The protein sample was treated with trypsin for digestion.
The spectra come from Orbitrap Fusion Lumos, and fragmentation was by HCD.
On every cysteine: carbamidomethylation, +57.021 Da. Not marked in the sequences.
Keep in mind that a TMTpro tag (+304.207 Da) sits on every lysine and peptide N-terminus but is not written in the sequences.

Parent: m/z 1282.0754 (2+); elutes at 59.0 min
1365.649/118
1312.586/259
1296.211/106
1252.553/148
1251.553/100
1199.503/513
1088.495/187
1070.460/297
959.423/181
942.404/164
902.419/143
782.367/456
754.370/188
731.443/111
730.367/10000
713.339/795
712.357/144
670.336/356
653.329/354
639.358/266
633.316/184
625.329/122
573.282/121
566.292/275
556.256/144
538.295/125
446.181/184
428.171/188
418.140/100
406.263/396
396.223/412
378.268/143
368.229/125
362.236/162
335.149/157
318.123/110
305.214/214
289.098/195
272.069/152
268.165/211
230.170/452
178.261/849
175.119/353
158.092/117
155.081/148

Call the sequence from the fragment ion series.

Since the precursor at m/z 1282.0754 has charge 2+, its neutral mass is 2562.136 Da.

y ladder as read from the C-terminus, with water plus a proton (19.018) as the base:
y1 175.119: +156.101 = R
y2 335.149: +160.030 = C(+57.02)
y(n) 633.316: +298.167 = residues not identified by this step
y(n) 730.367: +97.051 = P
y(n) 902.419: +172.052 = possibly D + G (order not shown)
y(n) 1088.495: +186.076 = W
y(n) 1251.553: +163.058 = Y
Delta mass, final y ion to intact peptide (MH+): 1311.59 = residues not identified by this step

b ladder from the N-terminus, baseline proton = 1.007:
b1 406.263: +405.256 = T with the terminal +304.21
b2 566.292: +160.029 = C(+57.02)
b3 653.329: +87.037 = S
b4 782.367: +129.038 = E
b5 942.404: +160.037 = C(+57.02)
b6 1070.460: +128.056 = Q
b7 1199.503: +129.043 = E
b8 1312.586: +113.083 = L/I

Putting the steps together: TCSECQELYW[172.052 Da]P[298.167 Da]CR. This is not a full sequence. Read L as L or I.

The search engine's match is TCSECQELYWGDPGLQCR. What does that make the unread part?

172.052 Da is GD, whose residues add up to 172.048.
298.167 Da is GLQ, whose residues add up to 298.164.
The peptide's calculated mass is 2562.126 Da.

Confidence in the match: 99%
Peak labels: int(PG) at 155.08, y1-NH3 at 158.09, y1 at 175.12, int(PGL) at 268.17, int(CQ) at 289.10, whole tag at 305.21, y2-NH3 at 318.12, y2 at 335.15, a1 at 378.27, int(PGLQ) at 396.22, b1 at 406.26, int(ECQ) at 418.14, y3-NH3 at 446.18, a2 at 538.30, int(PGLQC) at 556.26, b2 at 566.29, a3 at 625.33, y5 at 633.32, b3 at 653.33, y6-NH3 at 713.34, y6 at 730.37, a4 at 754.37, b4 at 782.37, y8 at 902.42, b5 at 942.40, b6 at 1070.46, y9 at 1088.50, b7 at 1199.50, y10 at 1251.55, y10 iso1 at 1252.55, b8 at 1312.59